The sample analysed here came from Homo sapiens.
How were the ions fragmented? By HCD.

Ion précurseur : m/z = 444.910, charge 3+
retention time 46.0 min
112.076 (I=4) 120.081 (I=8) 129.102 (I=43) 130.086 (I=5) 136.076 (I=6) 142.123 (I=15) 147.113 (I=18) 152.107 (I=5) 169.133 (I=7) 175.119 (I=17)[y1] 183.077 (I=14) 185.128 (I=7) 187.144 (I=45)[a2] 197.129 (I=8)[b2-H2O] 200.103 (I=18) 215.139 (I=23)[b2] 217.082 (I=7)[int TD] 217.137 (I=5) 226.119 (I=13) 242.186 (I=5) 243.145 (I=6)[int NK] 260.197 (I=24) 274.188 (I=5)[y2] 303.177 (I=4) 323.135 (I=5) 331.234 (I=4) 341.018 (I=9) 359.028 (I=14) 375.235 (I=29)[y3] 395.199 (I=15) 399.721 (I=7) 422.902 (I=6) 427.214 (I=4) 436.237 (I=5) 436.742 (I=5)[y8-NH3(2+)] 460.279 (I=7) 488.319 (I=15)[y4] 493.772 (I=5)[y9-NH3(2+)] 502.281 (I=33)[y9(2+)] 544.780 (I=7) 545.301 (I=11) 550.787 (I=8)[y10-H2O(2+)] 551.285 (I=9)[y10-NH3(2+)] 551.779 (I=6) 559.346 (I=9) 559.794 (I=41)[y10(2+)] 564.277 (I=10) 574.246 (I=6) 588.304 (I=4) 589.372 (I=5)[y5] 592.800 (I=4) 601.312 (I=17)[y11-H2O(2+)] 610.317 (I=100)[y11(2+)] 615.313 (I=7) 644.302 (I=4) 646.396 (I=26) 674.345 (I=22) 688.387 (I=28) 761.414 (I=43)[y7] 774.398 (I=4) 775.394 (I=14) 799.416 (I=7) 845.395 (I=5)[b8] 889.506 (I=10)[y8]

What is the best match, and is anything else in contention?
ITDNKDGTITVR [high, 99%]

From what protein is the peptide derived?
Filamin-C (FLNC, Q14315), residues 1814 to 1825.

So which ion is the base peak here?
The signal at m/z 610.317 is annotated y11(2+): the last 11 residues (TDNKDGTITVR), charge 2+.